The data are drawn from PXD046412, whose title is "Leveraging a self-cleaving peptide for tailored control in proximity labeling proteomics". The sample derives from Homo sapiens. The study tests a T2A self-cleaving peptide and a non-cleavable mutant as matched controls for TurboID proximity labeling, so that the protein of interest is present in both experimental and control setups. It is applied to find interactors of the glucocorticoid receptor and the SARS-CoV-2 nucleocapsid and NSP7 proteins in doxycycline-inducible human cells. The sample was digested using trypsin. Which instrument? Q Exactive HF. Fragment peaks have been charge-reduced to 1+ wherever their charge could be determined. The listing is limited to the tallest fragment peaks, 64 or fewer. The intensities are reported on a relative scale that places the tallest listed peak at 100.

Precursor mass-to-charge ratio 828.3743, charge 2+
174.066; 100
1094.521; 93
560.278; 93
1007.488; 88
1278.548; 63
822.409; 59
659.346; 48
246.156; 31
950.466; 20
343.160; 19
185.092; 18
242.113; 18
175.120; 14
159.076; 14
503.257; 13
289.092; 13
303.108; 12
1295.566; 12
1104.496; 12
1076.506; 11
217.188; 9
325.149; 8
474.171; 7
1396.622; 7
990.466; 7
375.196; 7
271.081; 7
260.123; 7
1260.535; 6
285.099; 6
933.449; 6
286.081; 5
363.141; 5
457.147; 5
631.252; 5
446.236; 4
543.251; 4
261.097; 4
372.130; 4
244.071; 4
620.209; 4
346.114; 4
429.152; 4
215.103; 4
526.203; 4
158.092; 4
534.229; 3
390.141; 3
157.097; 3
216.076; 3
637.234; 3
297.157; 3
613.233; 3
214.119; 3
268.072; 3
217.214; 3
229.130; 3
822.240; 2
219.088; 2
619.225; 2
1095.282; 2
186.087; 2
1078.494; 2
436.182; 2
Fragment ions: 175.120 (y1), 246.156 (y2), 375.196 (y3), 159.076 (b2), 436.182 (b4), 158.092 (y1-NH3), 229.130 (y2-NH3)
Proposed peptides:
1. TGYNGIWSEWSEAR [65%]
2. other [35%]
Neutral mass: 1654.734 Da